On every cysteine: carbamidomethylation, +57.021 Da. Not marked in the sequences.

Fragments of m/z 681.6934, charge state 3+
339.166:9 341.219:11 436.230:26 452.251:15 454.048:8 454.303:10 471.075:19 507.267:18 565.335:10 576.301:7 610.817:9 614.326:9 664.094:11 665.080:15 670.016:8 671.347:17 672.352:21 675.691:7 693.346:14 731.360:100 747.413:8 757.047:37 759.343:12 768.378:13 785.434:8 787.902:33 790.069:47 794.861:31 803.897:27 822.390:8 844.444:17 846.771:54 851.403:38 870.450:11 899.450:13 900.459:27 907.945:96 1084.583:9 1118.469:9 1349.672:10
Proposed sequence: QVQIIPVNVDLHYDYAR
Confidence in the match: 90%
Elemental formula: C93H143N25O27; Matched intensity: 26%; Bond coverage: 4 of 16; Protein match: Threonine--tRNA ligase (thrS, P67584); Residues: 547-563; Precursor neutral mass: 2042.058 Da
Fragment ions: 339.166 = b3-17, 341.219 = internal VQI, 452.251 = b4-17, 454.303 = internal VQII, 565.335 = b5-17, 675.691 = parent-18^3, 731.360 = y12^2, 787.902 = y13^2, 844.444 = y14^2, 899.450 = b15^2

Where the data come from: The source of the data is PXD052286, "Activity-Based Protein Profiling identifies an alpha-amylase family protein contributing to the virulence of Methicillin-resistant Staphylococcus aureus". The sample is from Staphylococcus aureus. Sample details: strain: USA300 JE2; material: cells; medium: tryptic soy agar with 100 mM MgCl2; time: 24 h growth; extract: streptavidin enrichment of probe-labelled proteins. Proteins were cut into peptides with trypsin. For these measurements the instrument was LTQ Orbitrap and fragmentation was done by CID.